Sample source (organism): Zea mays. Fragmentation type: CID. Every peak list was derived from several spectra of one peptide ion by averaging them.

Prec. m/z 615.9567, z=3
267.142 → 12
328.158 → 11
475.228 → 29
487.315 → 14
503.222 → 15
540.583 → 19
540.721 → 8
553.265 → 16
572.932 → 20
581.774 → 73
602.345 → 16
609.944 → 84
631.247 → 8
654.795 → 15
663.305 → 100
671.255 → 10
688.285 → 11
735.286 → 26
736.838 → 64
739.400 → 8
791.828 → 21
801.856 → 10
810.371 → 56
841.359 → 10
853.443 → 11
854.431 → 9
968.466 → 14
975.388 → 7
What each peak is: 487.315 y4 | 602.345 y5 | 739.400 y6 | 853.443 y7 | 968.466 y8 | 553.265 y9^2+ | 581.774 y10^2+ | 663.305 y11^2+ | 736.838 y12^2+ | 810.371 y13^2+ | 540.583 y13^3+ | 572.932 y14^3+ | 654.795 y11-NH3^2+ | 801.856 y13-NH3^2+ | 503.222 b4-H2O | 975.388 b8-H2O | 671.255 b11-H2O^2+ | 735.286 b12-H2O^2+ | 791.828 b13-H2O^2+ | 841.359 b14-H2O^2+ | 609.944 precursor-H2O^3+ | 854.431 y7 iso1
Candidates, best first:
1. EPFFYGHDNHDQLVK (confident)
PTMs: none
Elemental formula: C85H116N22O25
Monoisotopic mass: 1844.8482 Da
Bond coverage: 11 of 14
Species: Zea mays
Order taken from the database: Q12-K15